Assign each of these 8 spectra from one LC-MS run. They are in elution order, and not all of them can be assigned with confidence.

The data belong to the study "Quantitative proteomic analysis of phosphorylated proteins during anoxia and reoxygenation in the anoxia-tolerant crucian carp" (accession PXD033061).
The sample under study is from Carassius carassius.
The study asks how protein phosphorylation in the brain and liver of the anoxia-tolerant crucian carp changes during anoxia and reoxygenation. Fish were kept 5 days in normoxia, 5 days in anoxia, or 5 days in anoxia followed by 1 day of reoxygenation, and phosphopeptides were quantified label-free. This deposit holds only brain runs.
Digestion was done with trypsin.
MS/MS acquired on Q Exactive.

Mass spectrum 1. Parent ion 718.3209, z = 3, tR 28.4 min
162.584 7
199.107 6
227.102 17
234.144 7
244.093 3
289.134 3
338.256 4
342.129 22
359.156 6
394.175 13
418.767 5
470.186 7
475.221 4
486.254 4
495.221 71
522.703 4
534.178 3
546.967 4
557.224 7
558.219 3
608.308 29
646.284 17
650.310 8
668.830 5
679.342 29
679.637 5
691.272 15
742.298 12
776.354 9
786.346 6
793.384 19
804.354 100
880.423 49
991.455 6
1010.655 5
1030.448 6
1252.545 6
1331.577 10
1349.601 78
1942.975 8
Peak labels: 234.144 y2 +SK | 394.175 y3 +C[Carbamidomethyl] | 495.221 y4 +T | 608.308 y5 +I | 679.342 y6 +A | 793.384 y7 +N | 880.423 y8 +S | 1252.545 y11 +EDQ | 1349.601 y12 +P | 691.272 b6 | 804.354 b7 +I | 1030.448 b9 +PE | 776.354 y7-NH3 | 991.455 y9-NH3 | 1331.577 y12-H2O | 786.346 b7-H2O | 199.107 internal PE-CO | 227.102 internal PE | 244.093 internal DQ | 342.129 internal PED | 470.186 internal PEDQ | 486.254 internal K[Methyl]DDI
Proposed peptides: {"SAC[Carbamidomethyl]K[Methyl]DDIPEDQSNAITC[Carbamidomethyl]SK": "outside chance, 35%", "SAC[Carbamidomethyl]KD[Methyl]DIPEDQSNAITC[Carbamidomethyl]SK": "outside chance, 25%", "SAC[Carbamidomethyl]KDD[Methyl]IPEDQSNAITC[Carbamidomethyl]SK": "outside chance, 25%"}

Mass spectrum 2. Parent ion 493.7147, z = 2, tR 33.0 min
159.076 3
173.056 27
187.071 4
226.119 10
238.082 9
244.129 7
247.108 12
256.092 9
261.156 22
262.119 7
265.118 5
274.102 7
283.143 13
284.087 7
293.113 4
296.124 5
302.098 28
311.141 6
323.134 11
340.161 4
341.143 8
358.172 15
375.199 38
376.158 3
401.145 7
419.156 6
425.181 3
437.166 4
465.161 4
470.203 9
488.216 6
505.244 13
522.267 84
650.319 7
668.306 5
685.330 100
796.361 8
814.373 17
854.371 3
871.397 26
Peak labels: 261.156 y2 +NK | 375.199 y3 +N | 522.267 y4 +F | 685.330 y5 +Y | 814.373 y6 +E | 871.397 y7 +G | 173.056 b2 +N[Deamidated]G | 302.098 b3 +E | 465.161 b4 +Y | 244.129 y2-NH3 | 358.172 y3-NH3 | 505.244 y4-NH3 | 668.306 y5-NH3 | 796.361 y6-H2O | 854.371 y7-NH3 | 284.087 b3-H2O | 274.102 a3 | 437.166 a4 | 159.076 internal GE-CO | 187.071 internal GE | 262.119 internal FN | 265.118 internal EY-CO | 283.143 internal YF-CO | 293.113 internal EY | 311.141 internal YF | 425.181 internal YFN
Proposed peptides: {"N[Deamidated]GEYFNNK": "secure, 99%"}
Modifications: deamidation on N1
Error: +0.7 ppm
Explained intensity: 81%
Backbone bonds with an ion: 6 of 7

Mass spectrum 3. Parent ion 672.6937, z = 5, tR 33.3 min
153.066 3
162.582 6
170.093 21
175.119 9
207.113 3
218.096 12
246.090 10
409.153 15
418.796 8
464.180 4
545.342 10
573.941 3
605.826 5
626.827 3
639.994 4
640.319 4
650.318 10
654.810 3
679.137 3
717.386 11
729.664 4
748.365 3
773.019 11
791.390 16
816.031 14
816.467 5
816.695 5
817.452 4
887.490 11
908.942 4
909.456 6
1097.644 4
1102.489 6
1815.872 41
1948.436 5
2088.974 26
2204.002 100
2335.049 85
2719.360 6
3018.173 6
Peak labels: 175.119 y1 +R | 545.342 y4 +ELK | 717.386 y6 +GD | 816.467 y7 +V | 887.490 y8 +A | 626.827 y13 2+ | 791.390 y17 2+ | 1815.872 y19 +PH | 2088.974 y22 +GDT | 2204.002 y23 +N[Deamidated] | 1102.489 y23 2+ | 2335.049 y24 +M | 246.090 b2 +NM | 409.153 b3 +Y | 218.096 a2
Proposed peptides: {"NMYAGGDSTQMN[Deamidated]GDTPHSGGQGGGGHAVGDELKR": "outside chance, 35%"}

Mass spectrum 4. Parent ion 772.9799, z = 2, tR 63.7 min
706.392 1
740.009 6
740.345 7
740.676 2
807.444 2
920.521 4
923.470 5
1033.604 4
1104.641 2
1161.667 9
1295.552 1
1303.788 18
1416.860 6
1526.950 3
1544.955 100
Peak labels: 706.392 y6 | 807.444 y7 +T | 920.521 y8 +L | 1033.604 y9 +I | 1104.641 y10 +A | 1161.667 y11 +G | 1303.788 y12 +K[Methyl] | 1416.860 y13 +L | 1544.955 parent
Proposed peptides: {"KLK[Methyl]GAILTTMLVSR": "probable, 90%"}
Modifications: methylation on K3
Error: -2.0 ppm
Explained intensity: 86%
Backbone bonds with an ion: 8 of 13

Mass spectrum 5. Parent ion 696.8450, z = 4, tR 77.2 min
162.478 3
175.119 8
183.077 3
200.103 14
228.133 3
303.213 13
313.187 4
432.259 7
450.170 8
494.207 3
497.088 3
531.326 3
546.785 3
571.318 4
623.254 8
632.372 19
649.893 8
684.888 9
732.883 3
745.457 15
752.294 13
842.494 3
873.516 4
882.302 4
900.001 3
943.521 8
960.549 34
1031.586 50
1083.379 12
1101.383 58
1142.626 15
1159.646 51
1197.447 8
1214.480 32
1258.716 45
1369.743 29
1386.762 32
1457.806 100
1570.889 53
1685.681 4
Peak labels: 175.119 y1 +R | 303.213 y2 +K | 432.259 y3 +E | 531.326 y4 +V | 632.372 y5 +T | 745.457 y6 +I | 873.516 y7 +Q | 960.549 y8 +S | 1031.586 y9 +A | 1159.646 y10 +Q | 1258.716 y11 +V | 1386.762 y12 +Q | 1457.806 y13 +A | 1570.889 y14 +L | 842.494 y15 2+ +L | 900.001 y16 2+ +D | 943.521 y17 2+ +S | 494.207 b4 | 623.254 b5 +E | 752.294 b6 +E | 450.170 b7 2+ +M[Oxidation] | 1101.383 b9 +SD | 1214.480 b10 +L | 1142.626 y10-NH3 | 571.318 y10-H2O 2+ | 1369.743 y12-NH3 | 684.888 y12-H2O 2+ | 882.302 b7-NH3 | 1083.379 b9-H2O | 1197.447 b10-NH3 | 200.103 internal AQ | 228.133 internal QV | 313.187 internal LAQ
Proposed peptides: {"NNHQEEM[Oxidation]SDLLAQVQASQITVEKR": "favoured, 75%"}

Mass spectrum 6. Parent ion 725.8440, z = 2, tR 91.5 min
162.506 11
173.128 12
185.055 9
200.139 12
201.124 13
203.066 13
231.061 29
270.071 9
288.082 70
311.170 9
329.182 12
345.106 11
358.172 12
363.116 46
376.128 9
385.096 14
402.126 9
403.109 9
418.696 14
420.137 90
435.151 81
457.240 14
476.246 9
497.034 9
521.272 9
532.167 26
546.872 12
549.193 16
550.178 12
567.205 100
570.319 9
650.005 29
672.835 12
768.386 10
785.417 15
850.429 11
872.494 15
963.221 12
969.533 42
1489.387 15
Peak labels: 363.116 y3 +N[Deamidated]DN | 420.137 y4 +G | 567.205 y5 +F | 201.124 b2 +VT | 329.182 b3 +Q | 457.240 b4 +Q | 785.417 b7 +LNT | 231.061 y2-NH3 | 345.106 y3-H2O | 402.126 y4-H2O | 403.109 y4-NH3 | 549.193 y5-H2O | 550.178 y5-NH3 | 311.170 b3-H2O | 768.386 b7-NH3 | 173.128 a2 | 288.082 internal GN[Deamidated]D | 358.172 internal TQQ | 435.151 internal FGN[Deamidated]D
Proposed peptides: {"VTQQLNTVFGN[Deamidated]DN": "uncertain, 60%", "VTQQLNTVFGNDN[Deamidated]": "outside chance, 35%"}

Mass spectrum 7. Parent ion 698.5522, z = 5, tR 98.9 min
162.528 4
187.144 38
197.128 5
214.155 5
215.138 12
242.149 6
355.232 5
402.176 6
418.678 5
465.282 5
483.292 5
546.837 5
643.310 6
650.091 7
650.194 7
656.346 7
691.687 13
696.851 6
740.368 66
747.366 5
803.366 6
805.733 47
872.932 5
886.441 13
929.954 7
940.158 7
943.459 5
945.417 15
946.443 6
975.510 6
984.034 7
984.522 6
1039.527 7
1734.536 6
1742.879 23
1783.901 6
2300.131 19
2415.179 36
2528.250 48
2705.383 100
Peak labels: 402.176 y6 2+ | 945.417 y8 +AA | 1742.879 y15 | 2300.131 y20 | 2415.179 y21 +D | 805.733 y21 3+ | 2528.250 y22 +I | 886.441 y23 3+ +E | 242.149 b2 +QL | 355.232 b3 +L | 483.292 b4 +Q | 465.282 b4-H2O | 943.459 b8-NH3 | 214.155 a2
Proposed peptides: {"QLLQYNAEIDDITLDHLTPLHVAAHC[Carbamidomethyl]GHHR at M+1": "probable, 90%"}
Modifications: carbamidomethylation on C26
Explained intensity: 40%
Backbone bonds with an ion: 10 of 29

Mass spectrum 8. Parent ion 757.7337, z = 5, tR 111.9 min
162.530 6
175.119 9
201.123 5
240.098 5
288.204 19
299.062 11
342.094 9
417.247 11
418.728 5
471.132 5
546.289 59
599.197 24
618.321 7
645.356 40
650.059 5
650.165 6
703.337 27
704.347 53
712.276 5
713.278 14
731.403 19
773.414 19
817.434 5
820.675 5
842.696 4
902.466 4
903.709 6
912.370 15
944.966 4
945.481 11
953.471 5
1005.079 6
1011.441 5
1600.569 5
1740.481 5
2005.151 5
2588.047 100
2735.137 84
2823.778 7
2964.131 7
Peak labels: 175.119 y1 +R | 288.204 y2 +I | 417.247 y3 +E | 546.289 y4 +E | 645.356 y5 +V | 773.414 y6 +Q | 902.466 y7 +E | 2588.047 b22 | 2735.137 b23 +F | 912.370 b23 3+
Proposed peptides: {"SAKDSDDDEEVVHVDRDHFM[Oxidation]DEFFEQVEEIR at M+1": "probable, 90%"}
Modifications: oxidation on M20
Explained intensity: 56%
Backbone bonds with an ion: 9 of 30
From protein: Syntaxin-1B (LOC113119657, A0A6P6RH79)